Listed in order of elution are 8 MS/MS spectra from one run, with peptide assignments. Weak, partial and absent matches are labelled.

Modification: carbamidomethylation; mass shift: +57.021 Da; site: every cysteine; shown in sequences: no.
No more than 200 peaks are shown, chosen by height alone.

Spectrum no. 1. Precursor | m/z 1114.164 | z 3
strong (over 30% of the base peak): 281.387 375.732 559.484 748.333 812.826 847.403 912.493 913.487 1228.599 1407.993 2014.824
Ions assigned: 748.333 [y7]; 812.826 [y14(2+)]; 847.403 [y8]; 912.493 [b9]
Plausible peptides:
1) RGVDVSQVAWQSQGDTPCSCCIVNNSNGSR as its M+2 isotope [about even, 60%]

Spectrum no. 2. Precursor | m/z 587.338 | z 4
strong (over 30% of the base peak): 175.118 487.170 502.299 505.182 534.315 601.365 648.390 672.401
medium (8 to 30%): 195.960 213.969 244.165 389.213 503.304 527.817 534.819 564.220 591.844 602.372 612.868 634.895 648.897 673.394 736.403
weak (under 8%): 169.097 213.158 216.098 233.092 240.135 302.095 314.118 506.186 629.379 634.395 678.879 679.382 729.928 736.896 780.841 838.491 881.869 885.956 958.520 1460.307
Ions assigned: 169.097 [int(AP)]; 175.118 [y1]; 213.158 [int(VI)]; 216.098 [int(SQ)]; 240.135 [int(APA)]; 389.213 [y3]; 502.299 [y4]; 503.304 [y4 M+1]; 527.817 [b11(2+)]; 601.365 [y5]; 602.372 [y5 M+1]; 612.868 [b13(2+)]; 648.390 [b14(2+)]; 648.897 [b14(2+) M+1]; 672.401 [y6]; 729.928 [b15(2+)]
Plausible peptides:
1) KVISTSKAPAAIGAYSQAVLVDR as its M+1 isotope [highly likely, 90%]

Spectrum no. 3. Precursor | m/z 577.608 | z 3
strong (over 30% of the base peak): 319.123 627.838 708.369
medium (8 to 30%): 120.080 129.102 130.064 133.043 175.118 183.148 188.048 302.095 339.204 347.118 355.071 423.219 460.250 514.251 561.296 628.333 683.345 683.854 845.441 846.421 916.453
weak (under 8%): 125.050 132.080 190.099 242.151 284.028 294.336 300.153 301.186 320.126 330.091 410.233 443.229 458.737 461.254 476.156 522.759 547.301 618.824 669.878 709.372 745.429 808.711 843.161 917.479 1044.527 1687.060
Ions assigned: 120.080 [immonium F]; 133.043 [a1]; 175.118 [y1]; 242.151 [int(LQ)]; 319.123 [a2]; 320.126 [a2 M+1]; 339.204 [int(PLQ)]; 347.118 [b2]; 423.219 [y7(2+)]; 443.229 [y4-NH3]; 458.737 [y8(2+)]; 460.250 [y4]; 461.254 [y4 M+1]; 476.156 [b3]; 514.251 [y9-NH3(2+)]; 522.759 [y9(2+)]; 547.301 [int(PLQAH)]; 561.296 [y5]; 618.824 [y11-H2O(2+)]; 627.838 [y11(2+)]; 683.345 [y12-H2O(2+)]; 708.369 [y6]; 709.372 [y6 M+1]; 845.441 [y7]; 916.453 [y8]; 1044.527 [y9]
Plausible peptides:
1) CWEPLQAHFTPTSR as its M+1 isotope [almost certain, 99%]

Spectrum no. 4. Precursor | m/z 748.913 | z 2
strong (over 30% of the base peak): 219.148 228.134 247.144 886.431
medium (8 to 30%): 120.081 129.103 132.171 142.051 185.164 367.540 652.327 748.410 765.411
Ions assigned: 120.081 [immonium F]; 129.103 [y1-H2O]; 219.148 [a2]; 228.134 [int(VQ)]; 247.144 [b2]; 652.327 [y6]; 748.410 [prec(2+)]; 765.411 [y7]
Plausible peptides:
1) VFVQKEIADAFTK as its M+1 isotope [highly likely, 90%]

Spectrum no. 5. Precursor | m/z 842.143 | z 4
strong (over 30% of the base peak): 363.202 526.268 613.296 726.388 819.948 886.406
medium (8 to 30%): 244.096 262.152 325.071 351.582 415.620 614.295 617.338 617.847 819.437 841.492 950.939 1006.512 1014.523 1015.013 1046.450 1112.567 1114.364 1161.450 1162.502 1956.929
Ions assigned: 244.096 [int(QD)]; 262.152 [y2]; 363.202 [y3]; 526.268 [y4]; 613.296 [y5]; 614.295 [y5 M+1]; 617.338 [b11(2+)]; 726.388 [y6]; 819.437 [b15(2+)]; 886.406 [y7]; 1014.523 [b18(2+)]; 1046.450 [y8]
Plausible peptides:
1) EVLKAEQGHQLFSLGFQDSSDCCLSYTSR as its M+3 isotope [highly likely, 90%]

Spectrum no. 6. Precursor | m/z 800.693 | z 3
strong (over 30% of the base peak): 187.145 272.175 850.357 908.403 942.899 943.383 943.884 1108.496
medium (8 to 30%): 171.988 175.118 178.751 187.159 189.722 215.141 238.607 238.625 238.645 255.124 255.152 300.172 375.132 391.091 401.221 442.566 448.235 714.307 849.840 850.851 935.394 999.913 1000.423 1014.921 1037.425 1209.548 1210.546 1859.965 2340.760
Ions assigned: 175.118 [y1]; 187.145 [a2]; 215.141 [b2]; 401.221 [b3]; 448.235 [y3]; 849.840 [y14(2+)]; 908.403 [y7]; 942.899 [y15(2+)]; 1108.496 [y9]; 1209.548 [y10]; 1210.546 [y10 M+1]
Plausible peptides:
1) TLWLWDCDVTAEGCKDLCR as its M+2 isotope [almost certain, 99%]

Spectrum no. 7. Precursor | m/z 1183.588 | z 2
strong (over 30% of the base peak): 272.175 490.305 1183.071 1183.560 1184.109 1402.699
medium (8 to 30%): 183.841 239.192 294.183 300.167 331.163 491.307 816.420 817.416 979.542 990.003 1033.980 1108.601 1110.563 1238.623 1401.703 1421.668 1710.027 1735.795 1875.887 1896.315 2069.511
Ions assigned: 272.175 [a2]; 294.183 [y2]; 300.167 [b2]; 331.163 [int(SDK)]; 490.305 [y4]; 491.307 [y4 M+1]; 816.420 [b6]; 817.416 [b6 M+1]; 979.542 [y8]; 1401.703 [y12]; 1402.699 [y12 M+1]
Plausible peptides:
1) WLSDKWFYMGAAFRDPVFK as its M+2 isotope [highly likely, 90%]

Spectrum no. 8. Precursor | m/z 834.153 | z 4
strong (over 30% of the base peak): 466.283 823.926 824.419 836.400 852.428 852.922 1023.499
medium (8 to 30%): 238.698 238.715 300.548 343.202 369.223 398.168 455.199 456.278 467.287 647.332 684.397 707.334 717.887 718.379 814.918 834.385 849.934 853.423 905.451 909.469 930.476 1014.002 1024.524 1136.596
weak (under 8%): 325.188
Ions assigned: 325.188 [b4-H2O]; 343.202 [b4]; 369.223 [y3]; 398.168 [int(PDGQ)]; 456.278 [b5]; 466.283 [y4]; 467.287 [y4 M+1]; 684.397 [y6]; 717.887 [y13(2+)]; 814.918 [y15-H2O(2+)]; 823.926 [y15(2+)]; 852.428 [y16(2+)]; 1023.499 [y9]; 1136.596 [y10]
Plausible peptides:
1) GATLICAWAEEGADALGPDGQLLHSDAFPPPR as its M+1 isotope [highly likely, 90%]

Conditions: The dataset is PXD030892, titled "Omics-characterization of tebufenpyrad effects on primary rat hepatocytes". Organism(s): Rattus norvegicus. Conditions of this sample: treatment: vehicle (DMSO); dose: 0 µM (1% DMSO); time: 24 h. The enzyme used for digestion was trypsin. MS instrument: Q Exactive.